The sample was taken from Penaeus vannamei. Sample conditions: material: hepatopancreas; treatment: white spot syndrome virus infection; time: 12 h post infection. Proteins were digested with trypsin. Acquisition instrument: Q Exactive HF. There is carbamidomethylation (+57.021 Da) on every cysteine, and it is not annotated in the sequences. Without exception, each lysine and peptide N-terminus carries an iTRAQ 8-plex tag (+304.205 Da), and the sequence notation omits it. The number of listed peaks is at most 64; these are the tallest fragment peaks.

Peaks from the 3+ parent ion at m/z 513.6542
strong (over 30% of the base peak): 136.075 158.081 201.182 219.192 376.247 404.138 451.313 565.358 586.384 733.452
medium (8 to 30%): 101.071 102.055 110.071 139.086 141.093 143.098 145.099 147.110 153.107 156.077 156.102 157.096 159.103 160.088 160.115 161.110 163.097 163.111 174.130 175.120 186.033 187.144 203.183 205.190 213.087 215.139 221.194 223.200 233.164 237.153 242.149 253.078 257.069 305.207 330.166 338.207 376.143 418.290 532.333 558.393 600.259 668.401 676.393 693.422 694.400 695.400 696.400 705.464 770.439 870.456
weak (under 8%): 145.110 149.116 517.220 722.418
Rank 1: APIFLQNK
Conf.: 0.99
Next best: none
PTMs: only the fixed ones
Elemental formula: C58[13C]14H119N17[15N]2O17
Theoretical neutral mass: 1537.9442 Da
Error: -2.2 ppm
Intensity explained: 31%
Cleavages seen: 6 of 7
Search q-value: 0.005
From protein: H/ACA ribonucleoprotein complex subunit (C7M84_016043, A0A423SP14)
Location: 60-67
Precursor neutral mass: 1537.941 Da
Residues whose order the peaks leave open: P2-I3
Fragment assignments: 451.313: y1 +K, 565.358: y2 +N, 693.422: y3 +Q, 376.247: b1 +A, 586.384: b3 +PI, 733.452: b4 +F, 676.393: y3-NH3, 558.393: a3, 101.071: immonium Q